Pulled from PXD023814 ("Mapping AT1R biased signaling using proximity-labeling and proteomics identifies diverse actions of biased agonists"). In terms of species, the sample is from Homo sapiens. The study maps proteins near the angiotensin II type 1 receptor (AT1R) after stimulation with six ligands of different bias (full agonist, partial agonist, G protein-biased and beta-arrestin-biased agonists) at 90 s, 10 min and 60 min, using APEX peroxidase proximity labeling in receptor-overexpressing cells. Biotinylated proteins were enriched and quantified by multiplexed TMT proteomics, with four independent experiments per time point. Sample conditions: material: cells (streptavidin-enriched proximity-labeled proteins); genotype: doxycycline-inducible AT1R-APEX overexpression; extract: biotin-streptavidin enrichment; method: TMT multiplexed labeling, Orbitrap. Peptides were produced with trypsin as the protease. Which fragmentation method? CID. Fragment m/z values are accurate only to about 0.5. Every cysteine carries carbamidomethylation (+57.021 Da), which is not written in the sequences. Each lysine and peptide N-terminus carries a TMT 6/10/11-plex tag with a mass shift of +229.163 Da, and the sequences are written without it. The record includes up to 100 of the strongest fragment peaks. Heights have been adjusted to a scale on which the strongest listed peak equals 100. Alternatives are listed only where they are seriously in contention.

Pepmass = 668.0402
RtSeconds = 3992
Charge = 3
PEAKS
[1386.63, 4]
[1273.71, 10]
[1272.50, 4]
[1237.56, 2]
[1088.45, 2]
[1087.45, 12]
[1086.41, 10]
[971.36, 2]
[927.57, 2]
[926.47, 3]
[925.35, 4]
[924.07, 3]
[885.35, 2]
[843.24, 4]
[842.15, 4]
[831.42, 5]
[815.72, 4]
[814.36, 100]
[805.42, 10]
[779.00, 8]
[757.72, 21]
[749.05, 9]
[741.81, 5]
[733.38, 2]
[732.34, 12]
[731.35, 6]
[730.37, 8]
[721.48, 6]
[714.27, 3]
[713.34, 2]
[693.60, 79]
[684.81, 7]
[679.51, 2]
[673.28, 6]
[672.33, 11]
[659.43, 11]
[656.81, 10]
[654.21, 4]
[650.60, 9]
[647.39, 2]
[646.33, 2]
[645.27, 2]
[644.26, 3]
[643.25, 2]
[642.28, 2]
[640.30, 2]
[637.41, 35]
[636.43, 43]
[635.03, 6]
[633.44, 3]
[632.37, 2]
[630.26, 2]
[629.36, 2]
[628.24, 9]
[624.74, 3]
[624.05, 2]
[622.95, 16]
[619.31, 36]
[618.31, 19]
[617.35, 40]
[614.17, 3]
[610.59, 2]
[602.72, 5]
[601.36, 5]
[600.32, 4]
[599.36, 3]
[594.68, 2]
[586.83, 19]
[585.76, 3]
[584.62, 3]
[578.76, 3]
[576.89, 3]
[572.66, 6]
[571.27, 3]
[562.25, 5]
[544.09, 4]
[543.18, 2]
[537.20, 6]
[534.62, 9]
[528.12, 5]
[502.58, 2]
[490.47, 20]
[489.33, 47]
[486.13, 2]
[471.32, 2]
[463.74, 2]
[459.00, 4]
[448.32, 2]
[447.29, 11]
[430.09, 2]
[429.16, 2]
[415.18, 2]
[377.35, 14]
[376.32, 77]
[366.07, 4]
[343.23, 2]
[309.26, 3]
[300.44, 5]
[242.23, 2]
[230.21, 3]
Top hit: LNNTPDSDWLQLK
Probability: 99%
Runners-up: none close
Chemical formula: C84[13C]8H146N20[15N]2O27; Theoretical neutral mass: 2001.0937 Da; Mass error: +2.5 ppm; From protein: Zinc transporter ZIP10 (SLC39A10, Q9ULF5); Species: Homo sapiens; Stretches of unproven order: P5-D8
Peak identities:
b12^2+: 814.36
b10^2+: 693.60
y1: 376.32
y2: 489.33
b9^2+: 636.43
y3: 617.35
b11^2+: 757.72
y2 isotope: 490.47
y3 isotope: 618.31
y1 isotope: 377.35
b4: 672.33
b8: 1086.41
y9-H2O^2+: 656.81
b8-H2O^2+: 534.62
b9-H2O^2+ or b9-NH3^2+: 628.24
y4: 730.37
b4 isotope: 673.28
y3-NH3: 600.32
b9: 1272.50
b3: 571.27
y3-H2O: 599.36
y3^2+: 309.26
b1: 343.23